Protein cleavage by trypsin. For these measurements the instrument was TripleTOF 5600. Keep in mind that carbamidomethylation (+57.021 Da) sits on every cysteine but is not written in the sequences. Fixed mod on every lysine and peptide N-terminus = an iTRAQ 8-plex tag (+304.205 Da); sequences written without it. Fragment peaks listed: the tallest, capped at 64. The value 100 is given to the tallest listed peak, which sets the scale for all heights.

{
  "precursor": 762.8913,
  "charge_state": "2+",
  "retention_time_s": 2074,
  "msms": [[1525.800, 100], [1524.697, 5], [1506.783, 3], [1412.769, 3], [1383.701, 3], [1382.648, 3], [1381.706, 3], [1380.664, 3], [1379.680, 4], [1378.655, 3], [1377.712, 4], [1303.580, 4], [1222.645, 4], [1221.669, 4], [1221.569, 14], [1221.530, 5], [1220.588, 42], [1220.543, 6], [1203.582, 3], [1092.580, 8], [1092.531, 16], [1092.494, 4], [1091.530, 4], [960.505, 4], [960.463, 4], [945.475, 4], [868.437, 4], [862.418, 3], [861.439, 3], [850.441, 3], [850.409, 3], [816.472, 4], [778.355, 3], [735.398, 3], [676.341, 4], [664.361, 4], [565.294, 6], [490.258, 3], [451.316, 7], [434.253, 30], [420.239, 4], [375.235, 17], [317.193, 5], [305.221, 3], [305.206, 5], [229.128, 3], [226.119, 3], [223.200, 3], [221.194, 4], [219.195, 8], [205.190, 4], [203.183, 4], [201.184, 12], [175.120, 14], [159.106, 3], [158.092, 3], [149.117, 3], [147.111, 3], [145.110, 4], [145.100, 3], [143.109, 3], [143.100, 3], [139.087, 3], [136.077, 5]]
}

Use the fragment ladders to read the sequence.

The neutral mass of the precursor (m/z 762.8913, 2+) is 1523.768 Da.

y series, C-terminal residue first, counted from water plus a proton (19.018):
y1 175.120: +156.102 = R
y3 375.235: +200.115 = possibly L/I + S, or T + V (order not shown)
y4 490.258: +115.023 = D
y5 676.341: +186.083 = W
y? 1091.530: +415.189 = an unread stretch
From the final y ion to the full peptide (MH+): 433.25 = E with the terminal +304.21

We read the b series from the N-terminus, starting from a proton (1.007):
b1 434.253: +433.246 = E with the terminal +304.21
b2 565.294: +131.041 = M
b3 664.361: +99.067 = V
b4 735.398: +71.037 = A

Given the precursor mass, the b ion at 735.398 and the y ion at 676.341 break bonds that are 114.04 apart: N

These singly charged ions give only part of the sequence: EMVANWD<200.115>R.

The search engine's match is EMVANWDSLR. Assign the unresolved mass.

200.115 = SL (calculated 200.116)
The peptide's calculated mass is 1523.771 Da.

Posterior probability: 99%
Peak annotations:
158.09,y1-NH3
175.12,y1
375.24,y3
434.25,b1
490.26,y4
565.29,b2
664.36,b3
676.34,y5
735.40,b4
1091.53,y9
1220.54,b8-NH3